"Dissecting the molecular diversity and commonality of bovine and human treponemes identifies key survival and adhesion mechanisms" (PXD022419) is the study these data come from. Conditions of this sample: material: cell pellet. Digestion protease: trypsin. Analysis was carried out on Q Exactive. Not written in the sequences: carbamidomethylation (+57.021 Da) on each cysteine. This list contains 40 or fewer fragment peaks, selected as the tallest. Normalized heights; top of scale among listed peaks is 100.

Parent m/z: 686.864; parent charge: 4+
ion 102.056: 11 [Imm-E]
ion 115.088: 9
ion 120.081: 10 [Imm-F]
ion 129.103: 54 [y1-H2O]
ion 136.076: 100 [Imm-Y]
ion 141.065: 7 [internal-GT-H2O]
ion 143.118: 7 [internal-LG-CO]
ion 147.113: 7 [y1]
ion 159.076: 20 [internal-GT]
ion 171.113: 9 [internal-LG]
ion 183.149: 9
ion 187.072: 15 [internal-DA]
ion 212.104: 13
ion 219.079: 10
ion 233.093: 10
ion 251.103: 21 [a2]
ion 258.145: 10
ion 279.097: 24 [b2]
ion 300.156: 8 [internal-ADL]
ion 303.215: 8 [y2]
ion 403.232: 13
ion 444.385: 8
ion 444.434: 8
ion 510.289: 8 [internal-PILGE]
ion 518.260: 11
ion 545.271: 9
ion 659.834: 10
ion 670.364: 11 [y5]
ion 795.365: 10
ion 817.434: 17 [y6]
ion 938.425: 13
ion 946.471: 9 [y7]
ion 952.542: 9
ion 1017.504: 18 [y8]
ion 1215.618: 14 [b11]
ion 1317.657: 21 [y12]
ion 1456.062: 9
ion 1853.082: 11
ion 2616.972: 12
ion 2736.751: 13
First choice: YDADLKPILGEVIGTAAAEFTHERK (probable)
Molecular formula: C123H194N32O39
Calculated monoisotopic mass: 2743.4181 Da
Bond coverage: 9 of 24
From protein: 5'-Nucleotidase C-terminal domain-containing protein (HMPREF9195_01411, A0AA87NRB0)
Position in protein: 336-360
Observed mass: 2743.427 Da
Order not fixed by the main ion series: Y1-D2, A3-E11, V12-I13, G14-A17, T21-E23